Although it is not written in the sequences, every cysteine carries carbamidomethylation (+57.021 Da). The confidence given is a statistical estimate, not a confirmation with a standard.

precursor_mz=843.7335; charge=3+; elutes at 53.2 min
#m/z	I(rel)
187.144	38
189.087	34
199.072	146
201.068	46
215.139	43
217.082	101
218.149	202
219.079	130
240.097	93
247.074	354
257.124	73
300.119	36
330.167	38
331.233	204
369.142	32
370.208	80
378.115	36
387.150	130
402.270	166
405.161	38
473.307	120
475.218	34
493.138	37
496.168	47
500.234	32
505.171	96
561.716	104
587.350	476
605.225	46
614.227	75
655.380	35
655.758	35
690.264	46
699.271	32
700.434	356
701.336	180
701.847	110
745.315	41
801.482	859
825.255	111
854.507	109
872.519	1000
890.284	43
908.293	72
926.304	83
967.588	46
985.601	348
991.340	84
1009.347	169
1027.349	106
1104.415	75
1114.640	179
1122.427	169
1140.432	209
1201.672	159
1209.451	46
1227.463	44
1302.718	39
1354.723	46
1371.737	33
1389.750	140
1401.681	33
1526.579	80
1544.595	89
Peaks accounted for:
218.149	y2
331.233	y3
402.270	y4
473.307	y5
587.350	y6
700.434	y7
801.482	y8
872.519	y9
985.601	y10
1114.640	y11
1201.672	y12
1302.718	y13
1389.750	y14
247.074	b2
378.115	b3
493.138	b4
825.255	b8
926.304	b9
1027.349	b10
1140.432	b11
1227.463	b12
1544.595	b15
854.507	y9-H2O
967.588	y10-H2O
1371.737	y14-H2O
908.293	b9-H2O
1009.347	b10-H2O
1122.427	b11-H2O
1209.451	b12-H2O
1526.579	b15-H2O
219.079	a2
187.144	TI-CO internal
189.087	ST internal
199.072	SE-H2O internal
215.139	TI internal
217.082	SE internal
257.124	NAA internal
330.167	SEL internal
370.208	LNAA internal
405.161	STSE internal
Interpretation: MDMN[+0.9840]GSGMTTISTSELATLNAALAK (0.98)
Modifications: deamidation on N4 | Chemical formula: C103H177N27O40S3 | Calculated monoisotopic mass: 2528.1808 Da | Mass error: -0.9 ppm | Explained intensity: 82% | From protein: RRM domain-containing protein (NEZAVI_LOCUS5949, A0A9P0H5C6) | Location: 321-345 | Measured neutral mass: 2528.179 Da | Residues whose order the peaks leave open: M1-D2, G5-M8, A24-K25

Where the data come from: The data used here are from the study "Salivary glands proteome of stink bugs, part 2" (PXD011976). The biological source of the sample is Nezara viridula. Conditions of this sample: material: salivary glands; sex and stage: mature female; extract: soluble protein extract, trypsin digest. Enzyme: trypsin. The instrument was Q Exactive Plus.